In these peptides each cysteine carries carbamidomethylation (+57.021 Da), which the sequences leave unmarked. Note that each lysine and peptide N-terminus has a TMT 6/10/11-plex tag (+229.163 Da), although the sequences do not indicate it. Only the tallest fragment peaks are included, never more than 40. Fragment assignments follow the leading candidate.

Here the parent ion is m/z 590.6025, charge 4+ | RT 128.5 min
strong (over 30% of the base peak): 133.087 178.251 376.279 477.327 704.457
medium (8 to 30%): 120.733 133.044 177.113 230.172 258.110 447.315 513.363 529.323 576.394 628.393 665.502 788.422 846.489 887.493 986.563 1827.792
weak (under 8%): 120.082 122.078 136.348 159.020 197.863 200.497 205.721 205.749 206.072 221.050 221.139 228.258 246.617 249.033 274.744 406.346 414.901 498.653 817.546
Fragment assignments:
- y2, 477.327
- y1, 376.279
- y5, 704.457
- b4, 628.393
- b5, 788.422
- b3, 529.323
- b6, 887.493
- b7, 986.563
- whole tag, 230.172
- imm C(cam), 133.044
- y3, 576.394
- y6, 817.546
Top candidate: DAIVCVVQEVSLLGAVTK (confidence 0.99)
PTMs: only the fixed ones
Explained intensity: 42%
Bonds covered: 10 of 17
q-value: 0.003
Organism: Desulfitobacterium hafniense

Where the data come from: The analysed material came from Desulfitobacterium hafniense DCB-2. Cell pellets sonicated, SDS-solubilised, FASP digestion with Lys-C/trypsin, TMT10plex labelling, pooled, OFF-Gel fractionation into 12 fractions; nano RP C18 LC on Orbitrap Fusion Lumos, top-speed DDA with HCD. Experimental condition: strain: DCB-2; material: cells; extract: OFF-Gel peptide fraction; fraction: 01. Cleavage enzyme: trypsin. The measurements used Orbitrap Fusion Lumos as the mass spectrometer and HCD for fragmentation.